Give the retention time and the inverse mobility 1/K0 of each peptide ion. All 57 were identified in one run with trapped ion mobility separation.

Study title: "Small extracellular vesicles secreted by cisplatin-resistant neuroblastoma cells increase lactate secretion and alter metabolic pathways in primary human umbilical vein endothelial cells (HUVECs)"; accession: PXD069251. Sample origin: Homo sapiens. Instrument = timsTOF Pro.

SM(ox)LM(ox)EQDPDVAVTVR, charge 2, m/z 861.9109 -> 1/K0 1.058, RT 25.6 min
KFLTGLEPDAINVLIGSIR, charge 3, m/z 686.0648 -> 1/K0 0.967, RT 55.1 min
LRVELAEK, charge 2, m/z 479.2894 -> 1/K0 0.844, RT 15.8 min
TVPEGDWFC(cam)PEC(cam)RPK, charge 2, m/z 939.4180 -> 1/K0 1.143, RT 28.9 min
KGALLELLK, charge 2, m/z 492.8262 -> 1/K0 0.838, RT 31.4 min
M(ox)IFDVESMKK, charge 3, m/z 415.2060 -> 1/K0 0.745, RT 23.4 min
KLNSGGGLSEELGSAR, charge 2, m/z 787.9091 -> 1/K0 1.036, RT 19.2 min
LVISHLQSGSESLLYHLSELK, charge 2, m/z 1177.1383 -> 1/K0 1.323, RT 43.6 min
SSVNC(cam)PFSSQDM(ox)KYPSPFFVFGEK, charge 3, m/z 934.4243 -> 1/K0 0.983, RT 45.3 min
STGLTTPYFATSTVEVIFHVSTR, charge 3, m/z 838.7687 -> 1/K0 1.059, RT 54.1 min
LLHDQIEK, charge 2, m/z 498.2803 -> 1/K0 0.851, RT 11.3 min
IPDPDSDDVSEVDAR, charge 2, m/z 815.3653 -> 1/K0 1.023, RT 23.8 min
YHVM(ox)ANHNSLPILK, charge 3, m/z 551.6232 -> 1/K0 0.841, RT 20.6 min
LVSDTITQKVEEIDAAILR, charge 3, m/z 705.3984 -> 1/K0 0.979, RT 52.8 min
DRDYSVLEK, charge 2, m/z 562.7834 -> 1/K0 0.880, RT 15.5 min
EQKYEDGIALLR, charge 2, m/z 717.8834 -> 1/K0 1.013, RT 28.1 min
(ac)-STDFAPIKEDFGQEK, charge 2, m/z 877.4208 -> 1/K0 1.110, RT 32.6 min
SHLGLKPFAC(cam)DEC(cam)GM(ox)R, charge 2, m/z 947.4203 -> 1/K0 1.112, RT 18.8 min
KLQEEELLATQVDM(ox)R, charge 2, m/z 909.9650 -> 1/K0 1.115, RT 26.9 min
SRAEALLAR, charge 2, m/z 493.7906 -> 1/K0 0.847, RT 13.0 min
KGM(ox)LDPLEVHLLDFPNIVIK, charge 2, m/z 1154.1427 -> 1/K0 1.271, RT 51.3 min
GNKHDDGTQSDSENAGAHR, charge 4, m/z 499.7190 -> 1/K0 0.758, RT 7.7 min
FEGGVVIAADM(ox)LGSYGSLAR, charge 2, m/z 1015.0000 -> 1/K0 1.169, RT 43.7 min
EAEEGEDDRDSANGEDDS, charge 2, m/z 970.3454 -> 1/K0 1.064, RT 9.7 min
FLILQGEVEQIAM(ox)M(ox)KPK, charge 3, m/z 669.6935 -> 1/K0 0.928, RT 40.9 min
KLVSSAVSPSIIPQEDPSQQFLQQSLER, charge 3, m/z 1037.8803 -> 1/K0 1.048, RT 42.7 min
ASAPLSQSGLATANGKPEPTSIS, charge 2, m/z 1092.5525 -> 1/K0 1.180, RT 28.8 min
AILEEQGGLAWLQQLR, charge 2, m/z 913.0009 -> 1/K0 1.130, RT 50.8 min
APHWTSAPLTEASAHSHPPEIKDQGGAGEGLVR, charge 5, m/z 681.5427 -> 1/K0 0.951, RT 26.2 min
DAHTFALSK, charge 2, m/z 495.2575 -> 1/K0 0.839, RT 15.5 min
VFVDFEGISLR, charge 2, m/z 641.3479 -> 1/K0 0.942, RT 45.8 min
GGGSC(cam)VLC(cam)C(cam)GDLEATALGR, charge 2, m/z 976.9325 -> 1/K0 1.151, RT 35.6 min
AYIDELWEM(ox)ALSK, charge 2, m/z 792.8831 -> 1/K0 1.053, RT 49.8 min
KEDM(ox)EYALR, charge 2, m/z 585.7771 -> 1/K0 0.900, RT 11.8 min
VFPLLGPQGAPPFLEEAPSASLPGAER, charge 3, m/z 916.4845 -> 1/K0 0.975, RT 55.2 min
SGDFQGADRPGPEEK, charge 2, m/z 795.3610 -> 1/K0 1.022, RT 11.5 min
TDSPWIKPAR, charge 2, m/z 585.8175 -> 1/K0 0.923, RT 16.8 min
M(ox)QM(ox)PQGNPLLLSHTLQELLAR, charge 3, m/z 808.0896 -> 1/K0 1.010, RT 52.0 min
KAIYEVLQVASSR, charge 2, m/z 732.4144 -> 1/K0 1.016, RT 30.1 min
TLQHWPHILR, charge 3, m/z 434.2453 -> 1/K0 0.775, RT 21.7 min
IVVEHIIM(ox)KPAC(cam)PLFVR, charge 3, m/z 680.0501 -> 1/K0 0.953, RT 32.9 min
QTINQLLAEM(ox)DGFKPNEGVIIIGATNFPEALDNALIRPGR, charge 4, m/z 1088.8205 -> 1/K0 1.234, RT 56.4 min
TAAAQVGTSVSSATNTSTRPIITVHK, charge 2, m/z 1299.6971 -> 1/K0 1.410, RT 22.7 min
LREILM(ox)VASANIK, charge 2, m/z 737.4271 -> 1/K0 1.034, RT 28.7 min
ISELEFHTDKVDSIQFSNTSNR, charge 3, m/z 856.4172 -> 1/K0 0.980, RT 31.2 min
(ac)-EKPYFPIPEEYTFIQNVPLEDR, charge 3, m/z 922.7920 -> 1/K0 0.988, RT 53.9 min
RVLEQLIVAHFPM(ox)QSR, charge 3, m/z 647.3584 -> 1/K0 0.915, RT 32.2 min
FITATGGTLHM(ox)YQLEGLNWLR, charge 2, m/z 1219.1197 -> 1/K0 1.373, RT 46.6 min
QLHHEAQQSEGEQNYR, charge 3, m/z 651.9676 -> 1/K0 0.866, RT 7.9 min
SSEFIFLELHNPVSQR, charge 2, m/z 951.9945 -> 1/K0 1.175, RT 42.7 min
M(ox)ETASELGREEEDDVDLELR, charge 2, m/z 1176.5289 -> 1/K0 1.237, RT 31.9 min
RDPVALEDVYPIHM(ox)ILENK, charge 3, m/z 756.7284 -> 1/K0 0.997, RT 39.8 min
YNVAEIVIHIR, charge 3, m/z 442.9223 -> 1/K0 0.786, RT 37.7 min
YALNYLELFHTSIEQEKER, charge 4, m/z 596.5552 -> 1/K0 0.862, RT 42.3 min
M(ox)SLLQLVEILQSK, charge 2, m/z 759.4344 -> 1/K0 1.035, RT 56.8 min
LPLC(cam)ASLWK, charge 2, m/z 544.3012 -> 1/K0 0.870, RT 37.8 min
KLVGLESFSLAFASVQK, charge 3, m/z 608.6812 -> 1/K0 0.914, RT 46.3 min